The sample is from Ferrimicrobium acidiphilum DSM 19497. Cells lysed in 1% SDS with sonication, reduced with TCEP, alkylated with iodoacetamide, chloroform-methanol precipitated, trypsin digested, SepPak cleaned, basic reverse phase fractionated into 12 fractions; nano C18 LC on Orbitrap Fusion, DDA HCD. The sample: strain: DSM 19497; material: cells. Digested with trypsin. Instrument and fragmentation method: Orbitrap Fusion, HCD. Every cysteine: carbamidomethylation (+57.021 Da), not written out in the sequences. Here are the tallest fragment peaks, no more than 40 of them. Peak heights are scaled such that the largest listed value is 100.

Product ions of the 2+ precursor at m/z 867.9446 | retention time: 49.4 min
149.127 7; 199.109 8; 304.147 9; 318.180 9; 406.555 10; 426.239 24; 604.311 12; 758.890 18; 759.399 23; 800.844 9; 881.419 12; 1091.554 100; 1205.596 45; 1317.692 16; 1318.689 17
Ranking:
1. FAPTLNPINYSQVDR, probability 90%
Calculated mass: 1733.8737 Da | Cleavages seen: 6 of 14 | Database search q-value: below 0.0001 | Source protein: RNA polymerase-associated protein RapA (rapA, A0A0D8FVN3) | Residues: 943-957 | Organism: Ferrimicrobium acidiphilum | Observed mass: 1733.875 Da
Ion assignments: internal-PT at 199.109, internal-PTLN at 426.239, y5 at 604.311, y13++ at 758.890, y7 at 881.419, y9 at 1091.554, y10 at 1205.596, y11 at 1318.689